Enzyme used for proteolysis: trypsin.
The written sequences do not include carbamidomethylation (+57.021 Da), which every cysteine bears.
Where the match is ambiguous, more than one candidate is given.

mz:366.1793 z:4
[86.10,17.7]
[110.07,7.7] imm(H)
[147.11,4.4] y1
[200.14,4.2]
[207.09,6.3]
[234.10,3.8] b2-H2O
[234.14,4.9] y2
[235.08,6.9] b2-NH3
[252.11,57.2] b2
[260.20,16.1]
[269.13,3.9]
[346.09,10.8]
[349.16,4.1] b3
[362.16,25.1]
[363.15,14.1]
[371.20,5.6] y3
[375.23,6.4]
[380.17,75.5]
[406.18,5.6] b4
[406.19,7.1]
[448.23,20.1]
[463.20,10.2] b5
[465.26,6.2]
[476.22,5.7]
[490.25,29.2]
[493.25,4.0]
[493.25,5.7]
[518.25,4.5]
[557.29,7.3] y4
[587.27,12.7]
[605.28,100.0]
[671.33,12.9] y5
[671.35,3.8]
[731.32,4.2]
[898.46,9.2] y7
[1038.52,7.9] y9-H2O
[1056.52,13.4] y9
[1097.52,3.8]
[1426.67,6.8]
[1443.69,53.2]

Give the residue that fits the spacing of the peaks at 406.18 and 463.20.
They sit 57.02 apart, and that matches glycine (G) (residue mass 57.02).

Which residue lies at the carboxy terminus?
K, that is, lysine.

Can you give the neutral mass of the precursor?
The neutral mass is 1460.688 Da, from (m/z − 1.00728) × 4.

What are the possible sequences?
#1 HNPGGTNINWHSK (very strong)

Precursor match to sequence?
The calculated m/z comes out at 366.1800, for an error of -1.9 ppm.

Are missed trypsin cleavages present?
None present.